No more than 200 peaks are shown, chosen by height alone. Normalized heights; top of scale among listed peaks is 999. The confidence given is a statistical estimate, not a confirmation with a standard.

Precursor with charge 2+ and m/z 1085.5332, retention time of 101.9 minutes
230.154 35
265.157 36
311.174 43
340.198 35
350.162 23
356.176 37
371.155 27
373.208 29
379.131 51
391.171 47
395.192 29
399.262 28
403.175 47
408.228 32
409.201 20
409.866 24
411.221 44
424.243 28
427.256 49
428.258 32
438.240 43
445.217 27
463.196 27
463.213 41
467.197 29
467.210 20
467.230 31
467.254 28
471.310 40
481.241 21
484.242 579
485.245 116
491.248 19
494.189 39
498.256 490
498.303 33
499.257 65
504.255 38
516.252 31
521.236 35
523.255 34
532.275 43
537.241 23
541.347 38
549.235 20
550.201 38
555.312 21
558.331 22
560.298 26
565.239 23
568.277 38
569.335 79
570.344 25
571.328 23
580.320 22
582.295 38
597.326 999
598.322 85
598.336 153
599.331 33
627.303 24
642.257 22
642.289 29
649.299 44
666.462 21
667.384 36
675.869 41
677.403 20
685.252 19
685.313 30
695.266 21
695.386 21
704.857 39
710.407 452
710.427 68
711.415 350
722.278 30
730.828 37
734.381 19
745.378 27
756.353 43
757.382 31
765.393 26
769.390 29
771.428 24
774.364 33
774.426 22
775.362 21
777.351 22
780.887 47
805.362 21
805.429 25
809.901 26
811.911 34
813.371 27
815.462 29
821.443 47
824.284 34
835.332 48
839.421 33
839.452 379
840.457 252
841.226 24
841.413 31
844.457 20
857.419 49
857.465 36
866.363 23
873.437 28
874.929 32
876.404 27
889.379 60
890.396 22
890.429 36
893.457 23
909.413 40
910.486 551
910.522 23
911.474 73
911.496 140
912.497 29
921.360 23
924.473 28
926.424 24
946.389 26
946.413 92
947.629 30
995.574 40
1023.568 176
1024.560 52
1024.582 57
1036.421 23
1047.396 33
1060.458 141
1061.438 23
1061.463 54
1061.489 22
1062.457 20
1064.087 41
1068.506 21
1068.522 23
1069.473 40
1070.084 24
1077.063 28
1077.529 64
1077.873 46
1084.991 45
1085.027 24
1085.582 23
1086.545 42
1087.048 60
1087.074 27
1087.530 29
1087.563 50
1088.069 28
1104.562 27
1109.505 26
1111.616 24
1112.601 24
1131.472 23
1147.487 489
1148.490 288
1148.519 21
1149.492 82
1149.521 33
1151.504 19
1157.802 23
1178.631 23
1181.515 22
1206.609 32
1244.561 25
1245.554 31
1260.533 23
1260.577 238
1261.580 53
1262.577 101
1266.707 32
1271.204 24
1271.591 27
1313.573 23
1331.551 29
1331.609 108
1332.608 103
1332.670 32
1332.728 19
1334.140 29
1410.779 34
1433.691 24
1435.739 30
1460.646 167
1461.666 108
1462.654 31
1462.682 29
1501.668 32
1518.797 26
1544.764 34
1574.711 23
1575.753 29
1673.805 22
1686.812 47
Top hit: (+26.02)-VTEQLIEAISNGDFESYTK
Match confidence: 90%
Calculated monoisotopic mass: 2169.0477 Da
Precursor error: +1.9 ppm
Matched intensity: 57%
Backbone bonds with an ion: 14 of 18
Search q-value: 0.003
From protein: Calcium/calmodulin-dependent protein kinase type II subunit alpha (CAMK2A, Q9UQM7)
Neutral mass: 2169.052 Da
Order taken from the database: V1-E3, Y17-K19
Fragment assignments: 597.33 [b5], 484.24 [b4], 910.49 [b8], 498.26 [y4], 1147.49 [y10], 710.41 [b6], 839.45 [b7], 711.42 [b6 iso1], 1148.49 [y10 iso1], 840.46 [b7 iso1], 1260.58 [y11], 1023.57 [b9], 1460.65 [y13], 1060.46 [y9], 911.50 [b8 iso1], 485.25 [b4 iso1], 1331.61 [y12], 1332.61 [y12 iso1], 946.41 [y8], 1149.49 [y10 iso2], 499.26 [y4 iso1], 889.38 [y7], 1061.46 [y9 iso1], 1261.58 [y11 iso1], 427.26 [LIEA internal], 821.44 [b7-H2O], 1686.81 [y15], 411.22 [y3], 756.35 [y6-H2O], 995.57 [a9], 356.18 [b3], 730.83 [y13²⁺], 230.15 [y2-H2O], 774.36 [y6], 912.50 [b8 iso2], 627.30 [y5], 565.24 [y10-H2O²⁺], 893.46 [b8-NH3], 775.36 [y6 iso1], 467.21 [b4-NH3], 1062.46 [y9 iso2]

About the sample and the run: Sample organism: Homo sapiens. Conditions of this sample: material: cerebral cortex; clinical group: chronic traumatic encephalopathy; extract: sarkosyl-insoluble fraction. The digest was prepared with trypsin. Which instrument? timsTOF Pro.